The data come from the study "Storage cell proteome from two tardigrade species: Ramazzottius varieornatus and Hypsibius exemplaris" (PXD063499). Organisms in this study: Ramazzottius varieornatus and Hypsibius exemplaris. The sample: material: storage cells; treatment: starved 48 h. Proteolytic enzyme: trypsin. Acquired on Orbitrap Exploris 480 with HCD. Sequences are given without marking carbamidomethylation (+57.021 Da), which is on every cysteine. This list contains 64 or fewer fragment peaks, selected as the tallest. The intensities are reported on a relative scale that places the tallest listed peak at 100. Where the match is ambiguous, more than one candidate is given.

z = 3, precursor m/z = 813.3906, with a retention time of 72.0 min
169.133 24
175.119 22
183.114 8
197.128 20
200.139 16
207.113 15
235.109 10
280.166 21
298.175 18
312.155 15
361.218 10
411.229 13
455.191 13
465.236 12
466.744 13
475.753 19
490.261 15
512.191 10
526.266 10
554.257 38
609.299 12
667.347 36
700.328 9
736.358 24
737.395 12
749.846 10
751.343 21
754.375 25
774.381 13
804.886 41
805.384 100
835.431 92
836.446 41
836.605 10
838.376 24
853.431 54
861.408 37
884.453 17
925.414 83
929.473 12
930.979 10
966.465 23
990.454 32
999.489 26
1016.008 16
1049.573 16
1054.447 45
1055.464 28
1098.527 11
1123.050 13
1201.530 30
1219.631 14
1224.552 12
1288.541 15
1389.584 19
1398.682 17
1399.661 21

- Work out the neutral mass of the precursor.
  Subtract 1.00728 from the m/z and multiply the result by 3: 2437.150 Da.

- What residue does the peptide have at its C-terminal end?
  Arginine [R].

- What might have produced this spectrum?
  SETHVISVPVTSFESSNM[Oxidation]ESVR, confident, 99%

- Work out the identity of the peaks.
  175.119: y1, 361.218: y3, 490.261: y4, 751.343: y6, 838.376: y7, 925.414: y8, 1054.447: y9, 1201.530: y10, 1288.541: y11, 1389.584: y12, 455.191: b4, 554.257: b5, 667.347: b6, 754.375: b7, 853.431: b8, 475.753: b9^2, 1049.573: b10, 774.381: y7-CH4SO, 861.408: y8-CH4SO, 990.454: y9-CH4SO, 1224.552: y11-CH4SO, 736.358: b7-H2O, 835.431: b8-H2O, 466.744: b9-H2O^2, 1219.631: b12-H2O, 526.266: a5, 169.133: int. VP-CO, 197.128: int. VP, 207.113: int. SF-CO, 235.109: int. SF, 280.166: int. PVT-H2O, 298.175: int. PVT

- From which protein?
  CAHS11 (RvY_12773-1, A0A1D1VMX5, Ramazzottius varieornatus), residues 179 to 200.

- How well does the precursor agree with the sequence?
  A theoretical m/z of 813.3883 puts the error at +2.8 ppm.

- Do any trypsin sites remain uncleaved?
  None were missed.